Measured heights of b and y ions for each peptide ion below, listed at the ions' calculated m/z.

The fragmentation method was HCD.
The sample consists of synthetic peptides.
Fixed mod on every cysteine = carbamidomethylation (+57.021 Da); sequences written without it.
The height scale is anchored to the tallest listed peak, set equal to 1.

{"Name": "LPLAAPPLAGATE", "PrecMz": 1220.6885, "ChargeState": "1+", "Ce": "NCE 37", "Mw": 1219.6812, "peaks": [[148.060,0.01,"y1"],[211.144,1.00,"b2"],[249.108,0.17,"y2"],[320.145,0.01,"y3"],[324.228,0.22,"b3"],[377.167,0.01,"y4"],[395.265,0.31,"b4"],[448.204,0.08,"y5"],[466.302,0.10,"b5"],[561.288,0.03,"y6"],[563.355,0.04,"b6"],[658.341,0.27,"y7"],[660.408,0.04,"b7"],[755.393,0.97,"y8"]]}

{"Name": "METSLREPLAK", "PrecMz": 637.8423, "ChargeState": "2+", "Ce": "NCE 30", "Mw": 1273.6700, "peaks": [[147.113,0.77,"y1"],[218.150,0.75,"y2"],[261.090,0.64,"b2"],[331.234,0.06,"y3"],[362.138,0.12,"b3"],[424.203,0.09,"b7^2+"],[428.287,0.52,"y4"],[457.277,0.06,"y8^2+"],[472.729,0.16,"b8^2+"],[507.801,0.64,"y9^2+"],[529.271,0.08,"b9^2+"],[557.329,0.06,"y5"],[564.790,0.06,"b10^2+"],[572.322,0.29,"y10^2+"],[713.430,0.19,"y6"],[718.355,0.16,"b6"],[826.515,0.14,"y7"],[847.398,0.64,"b7"],[913.547,0.30,"y8"],[944.451,0.06,"b8"],[1014.594,0.88,"y9"],[1057.535,0.83,"b9"],[1128.572,1.00,"b10"],[1143.637,0.24,"y10"]]}

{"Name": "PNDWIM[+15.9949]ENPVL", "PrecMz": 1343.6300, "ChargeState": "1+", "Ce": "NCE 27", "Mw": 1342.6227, "peaks": [[212.103,0.03,"b2"],[327.130,0.14,"b3"],[328.223,0.10,"y3"],[442.266,0.05,"y4"],[513.209,0.28,"b4"],[626.293,0.35,"b5"],[718.344,0.11,"y6"],[773.329,0.21,"b6"],[831.428,0.05,"y7"],[902.371,0.60,"b7"],[1016.414,1.00,"b8"],[1113.467,0.11,"b9"],[1212.535,0.26,"b10"]]}

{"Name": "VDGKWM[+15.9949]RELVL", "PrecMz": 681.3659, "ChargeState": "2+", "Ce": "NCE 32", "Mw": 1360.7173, "peaks": [[132.102,0.31,"y1"],[215.103,0.22,"b2"],[231.170,0.26,"y2"],[272.124,0.10,"b3"],[400.219,0.05,"b4"],[509.742,0.43,"b8^2+"],[545.807,0.15,"y8^2+"],[566.284,1.00,"b9^2+"],[574.318,0.60,"y9^2+"],[586.298,0.14,"b5"],[615.819,0.71,"b10^2+"],[629.398,0.23,"y5"],[631.832,0.31,"y10^2+"],[776.433,0.31,"y6"],[889.435,0.10,"b7"],[962.513,0.90,"y7"],[1018.477,0.19,"b8"],[1131.562,0.40,"b9"],[1147.629,0.11,"y9"],[1230.630,0.11,"b10"]]}

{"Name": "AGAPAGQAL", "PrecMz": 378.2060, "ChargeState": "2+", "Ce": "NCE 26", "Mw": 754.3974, "peaks": [[129.066,0.30,"b2"],[132.102,1.00,"y1"],[200.103,0.17,"b3"],[203.139,0.48,"y2"],[297.156,0.15,"b4"],[368.193,0.17,"b5"],[425.214,0.49,"b6"],[553.273,0.48,"b7"],[556.309,0.35,"y6"],[624.310,0.23,"b8"],[627.346,0.03,"y7"]]}

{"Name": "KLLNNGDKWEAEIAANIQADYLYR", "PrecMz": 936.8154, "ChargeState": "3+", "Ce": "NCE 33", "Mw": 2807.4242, "peaks": [[175.119,0.89,"y1"],[242.186,0.11,"b2"],[338.182,0.22,"y2"],[355.270,0.30,"b3"],[451.266,0.15,"y3"],[599.814,0.15,"b10^2+"],[614.330,0.93,"y4"],[635.333,0.26,"b11^2+"],[699.854,0.22,"b12^2+"],[729.357,0.30,"y5"],[755.405,0.33,"b7"],[756.396,0.22,"b13^2+"],[791.915,0.11,"b14^2+"],[800.394,0.52,"y6"],[827.433,0.15,"b15^2+"],[883.500,0.19,"b8"],[928.452,1.00,"y7"],[1041.536,0.52,"y8"],[1155.579,0.48,"y9"],[1226.616,0.56,"y10"],[1227.588,0.33,"y21^2+"],[1297.654,0.44,"y11"]]}

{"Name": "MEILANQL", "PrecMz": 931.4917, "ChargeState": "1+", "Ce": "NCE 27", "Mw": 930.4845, "peaks": [[260.160,0.21,"y2"],[261.090,0.68,"b2"],[374.174,1.00,"b3"],[487.258,0.36,"b4"],[558.296,0.33,"b5"],[671.409,0.06,"y6"],[672.339,0.22,"b6"],[800.397,0.31,"b7"]]}

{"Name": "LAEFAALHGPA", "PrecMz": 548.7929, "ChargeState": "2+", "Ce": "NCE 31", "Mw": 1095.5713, "peaks": [[185.128,1.00,"b2"],[187.108,0.07,"y2"],[244.129,0.11,"y3"],[283.158,0.03,"y6^2+"],[314.171,0.41,"b3"],[318.677,0.07,"y7^2+"],[381.188,0.51,"y4"],[392.211,0.06,"y8^2+"],[456.732,0.02,"y9^2+"],[461.239,0.05,"b4"],[494.272,0.21,"y5"],[532.277,0.05,"b5"],[565.309,0.34,"y6"],[603.314,0.04,"b6"],[636.346,0.49,"y7"],[783.415,0.42,"y8"],[853.457,0.02,"b8"],[910.478,0.02,"b9"],[912.457,0.41,"y9"],[983.495,0.23,"y10"]]}

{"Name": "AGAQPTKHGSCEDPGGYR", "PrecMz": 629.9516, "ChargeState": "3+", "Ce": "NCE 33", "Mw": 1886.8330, "peaks": [[129.066,0.12,"b2"],[175.119,0.03,"y1"],[200.103,0.29,"b3"],[275.143,0.06,"y5^2+"],[328.162,0.09,"b4"],[395.204,0.01,"y3"],[424.722,0.01,"b9^2+"],[452.225,0.04,"y4"],[549.278,1.00,"y5"],[617.749,0.14,"y11^2+"],[664.305,0.06,"y6"],[670.288,0.07,"b13^2+"],[681.796,0.06,"y12^2+"],[732.320,0.05,"y13^2+"],[780.847,0.69,"y14^2+"],[793.348,0.04,"y7"],[880.394,0.01,"y16^2+"],[908.905,0.02,"y17^2+"],[953.378,0.04,"y8"],[1040.410,0.04,"y9"],[1097.432,0.14,"y10"],[1234.491,0.09,"y11"]]}

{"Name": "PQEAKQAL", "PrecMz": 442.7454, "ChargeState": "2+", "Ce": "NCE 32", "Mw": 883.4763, "peaks": [[132.102,0.48,"y1"],[203.139,0.36,"y2"],[226.119,1.00,"b2"],[331.198,0.14,"y3"],[341.680,0.24,"b6^2+"],[355.161,0.42,"b3"],[377.198,0.30,"b7^2+"],[426.198,0.49,"b4"],[459.293,0.33,"y4"],[530.330,0.26,"y5"],[554.293,0.30,"b5"],[659.372,0.42,"y6"],[753.389,0.25,"b7"],[787.431,0.17,"y7"]]}

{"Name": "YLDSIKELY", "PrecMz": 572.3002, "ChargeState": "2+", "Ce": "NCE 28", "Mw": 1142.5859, "peaks": [[182.081,0.51,"y1"],[277.155,0.54,"b2"],[295.165,0.07,"y2"],[392.182,0.17,"b3"],[424.208,0.01,"y3"],[425.221,0.04,"b7^2+"],[479.214,0.06,"b4"],[481.763,0.03,"b8^2+"],[490.769,0.02,"y8^2+"],[552.303,0.26,"y4"],[592.298,0.03,"b5"],[665.387,0.10,"y5"],[720.393,0.02,"b6"],[752.419,0.20,"y6"],[849.435,0.30,"b7"],[867.446,1.00,"y7"],[962.519,0.27,"b8"],[980.530,0.17,"y8"]]}

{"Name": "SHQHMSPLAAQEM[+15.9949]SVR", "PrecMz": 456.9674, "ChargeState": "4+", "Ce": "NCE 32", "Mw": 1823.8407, "peaks": [[175.119,0.30,"y1"],[225.098,0.15,"b2"],[245.611,0.02,"b4^2+"],[254.631,0.03,"y4^2+"],[274.187,0.14,"y2"],[311.132,0.07,"b5^2+"],[319.152,0.01,"y5^2+"],[353.157,0.07,"b3"],[354.171,0.01,"b10^3+"],[354.648,0.46,"b6^2+"],[361.219,0.60,"y3"],[403.174,0.81,"b7^2+"],[459.716,1.00,"b8^2+"],[490.216,0.17,"b4"],[495.235,1.00,"b9^2+"],[508.255,0.36,"y4"],[530.753,0.22,"b10^2+"],[594.783,0.03,"b11^2+"],[621.256,0.11,"b5"],[637.297,0.37,"y5"],[659.304,0.01,"b12^2+"],[708.288,0.36,"b6"],[765.356,0.06,"y6"],[776.338,0.02,"b14^2+"],[805.341,0.01,"b7"],[836.393,0.03,"y7"],[907.430,0.02,"y8"],[918.425,0.12,"b8"],[989.462,0.07,"b9"],[1060.499,0.04,"b10"]]}